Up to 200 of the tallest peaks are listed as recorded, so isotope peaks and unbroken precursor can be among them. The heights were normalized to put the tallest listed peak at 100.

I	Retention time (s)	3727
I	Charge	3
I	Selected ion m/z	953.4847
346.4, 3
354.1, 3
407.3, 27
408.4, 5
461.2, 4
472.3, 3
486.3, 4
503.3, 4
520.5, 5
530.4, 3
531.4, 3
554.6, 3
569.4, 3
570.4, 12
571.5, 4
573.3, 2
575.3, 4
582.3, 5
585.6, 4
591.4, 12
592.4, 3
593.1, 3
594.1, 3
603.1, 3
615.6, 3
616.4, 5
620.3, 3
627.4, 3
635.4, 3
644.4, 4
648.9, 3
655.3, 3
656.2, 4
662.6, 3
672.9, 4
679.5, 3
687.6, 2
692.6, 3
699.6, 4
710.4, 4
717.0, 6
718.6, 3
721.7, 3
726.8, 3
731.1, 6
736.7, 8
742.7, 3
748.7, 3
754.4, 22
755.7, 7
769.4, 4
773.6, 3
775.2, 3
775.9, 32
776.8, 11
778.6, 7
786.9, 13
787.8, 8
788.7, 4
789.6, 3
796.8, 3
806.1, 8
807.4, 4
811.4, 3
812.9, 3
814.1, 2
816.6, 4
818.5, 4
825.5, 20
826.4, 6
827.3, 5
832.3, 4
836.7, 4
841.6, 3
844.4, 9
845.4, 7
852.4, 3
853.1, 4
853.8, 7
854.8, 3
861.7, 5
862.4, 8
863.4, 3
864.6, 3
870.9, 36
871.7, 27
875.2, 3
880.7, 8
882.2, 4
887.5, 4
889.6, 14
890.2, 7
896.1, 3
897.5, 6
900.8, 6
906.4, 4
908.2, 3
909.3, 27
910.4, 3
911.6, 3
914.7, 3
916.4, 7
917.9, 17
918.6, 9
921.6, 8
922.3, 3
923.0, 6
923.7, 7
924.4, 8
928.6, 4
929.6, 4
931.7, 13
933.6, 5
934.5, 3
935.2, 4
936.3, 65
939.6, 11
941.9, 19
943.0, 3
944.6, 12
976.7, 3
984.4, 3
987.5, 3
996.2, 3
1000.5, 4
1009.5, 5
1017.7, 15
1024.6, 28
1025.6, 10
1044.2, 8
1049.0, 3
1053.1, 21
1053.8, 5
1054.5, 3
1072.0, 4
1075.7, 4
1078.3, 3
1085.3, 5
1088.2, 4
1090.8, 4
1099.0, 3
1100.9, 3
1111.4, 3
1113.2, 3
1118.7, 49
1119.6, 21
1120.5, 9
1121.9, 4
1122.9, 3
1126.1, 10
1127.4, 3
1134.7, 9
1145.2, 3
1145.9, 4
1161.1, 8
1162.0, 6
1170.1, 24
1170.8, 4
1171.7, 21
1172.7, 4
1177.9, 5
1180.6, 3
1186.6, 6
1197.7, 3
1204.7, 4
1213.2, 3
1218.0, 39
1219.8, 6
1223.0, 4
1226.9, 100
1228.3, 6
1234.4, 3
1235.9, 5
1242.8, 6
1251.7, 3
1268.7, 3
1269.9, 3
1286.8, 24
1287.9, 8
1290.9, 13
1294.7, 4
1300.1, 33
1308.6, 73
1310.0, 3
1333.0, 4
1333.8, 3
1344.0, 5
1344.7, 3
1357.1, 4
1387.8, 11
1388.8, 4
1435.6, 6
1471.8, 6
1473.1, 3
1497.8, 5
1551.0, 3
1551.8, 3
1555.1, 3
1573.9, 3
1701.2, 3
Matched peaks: y3 at 407.3; y5 at 591.4; y6 at 754.4; y7 at 825.5; y9 at 1024.6; y10 at 1171.7; y12 at 1387.8; y16++ at 870.9; y23++ at 1300.1; b5 at 616.4; b9 at 1118.7; b13 at 1471.8; b13++ at 736.7; b15++ at 844.4; b16++ at 917.9; b19++ at 1053.1; b20++ at 1134.7; b21++ at 1170.1; b22++ at 1226.9; b23++ at 1308.6; y23-H2O++ at 1290.9; b16-H2O++ at 909.3; b17-H2O++ at 944.6; b21-H2O++ at 1161.1; b22-H2O++ at 1218.0; y14++ or b14++ at 786.9; b8 or b18++ at 1017.7; y11 or b11 at 1286.8; y3 isotope at 408.4; y5 isotope at 592.4; y7 isotope at 826.4; y9 isotope at 1025.6; b9 isotope at 1119.6; y10 isotope at 1172.7; y12 isotope at 1388.8
Likeliest peptide: FINLQTHYTPAGQTDFAQAYALYPK
Estimated probability: 99%
Calculated mass: 2857.4075 Da | Mass error: +8.6 ppm | Explained intensity: 47% | Bond coverage: 12 of 24 | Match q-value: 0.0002 | Stretches of unproven order: F1-I2, N3-Q5, T6-T9, P10-Q13, T14-D15, A17-Q18, P24-K25

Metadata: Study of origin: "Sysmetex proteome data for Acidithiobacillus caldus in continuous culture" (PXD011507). The sample under study is from Acidithiobacillus caldus. Reference proteome of the acidophilic sulfur-oxidising bacterium Acidithiobacillus caldus grown axenically in continuous culture, part of a biomining project studying planktonic and biofilm cells of single and mixed acidophile cultures on chalcopyrite. The peptides come from proteins digested with trypsin. The spectra come from LTQ Orbitrap Elite, and fragmentation was by CID. MS2 resolution: low (0.5 m/z tolerance).